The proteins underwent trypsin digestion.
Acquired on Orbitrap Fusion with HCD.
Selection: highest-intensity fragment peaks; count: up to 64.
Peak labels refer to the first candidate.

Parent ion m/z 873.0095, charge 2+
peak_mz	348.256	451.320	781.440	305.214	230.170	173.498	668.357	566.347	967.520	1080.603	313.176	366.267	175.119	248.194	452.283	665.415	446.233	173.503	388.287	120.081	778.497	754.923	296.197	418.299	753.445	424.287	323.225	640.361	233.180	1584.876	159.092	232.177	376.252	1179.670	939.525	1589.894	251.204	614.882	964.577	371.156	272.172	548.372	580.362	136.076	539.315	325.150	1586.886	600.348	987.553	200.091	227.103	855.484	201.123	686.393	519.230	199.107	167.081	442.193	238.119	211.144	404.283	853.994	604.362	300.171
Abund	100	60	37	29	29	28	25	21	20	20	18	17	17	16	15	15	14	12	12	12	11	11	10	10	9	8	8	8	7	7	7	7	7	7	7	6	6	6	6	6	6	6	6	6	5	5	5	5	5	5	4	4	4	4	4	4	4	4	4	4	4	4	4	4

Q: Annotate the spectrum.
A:
immonium F	120.081
immonium W	159.092
tag ion	305.214
a1	424.287
y1	451.320
b1	452.283
b2	539.315
y2	566.347
a3	640.361
y3	665.415
b3	668.357
a4	753.445
y4	778.497
b4	781.440
a5	939.525
y5	964.577
b5	967.520
b6	1080.603
b7	1179.670

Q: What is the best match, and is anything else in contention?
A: (tmtpro)-FSELWLVDK(tmtpro) - 0.99

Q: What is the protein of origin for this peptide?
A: RNA helicase (Rig1, A0A8I6GKW7), residues 182 to 190 (not unique: other genes encoding it, 1).

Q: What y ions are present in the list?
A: y1, y2, y3, y4 and y5.

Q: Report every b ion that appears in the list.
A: b1, b2, b3, b4, b5, b6 and b7.

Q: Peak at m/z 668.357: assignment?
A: Ion b3 is the peak at m/z 668.357: the first 3 residues (FSE), charge 1+.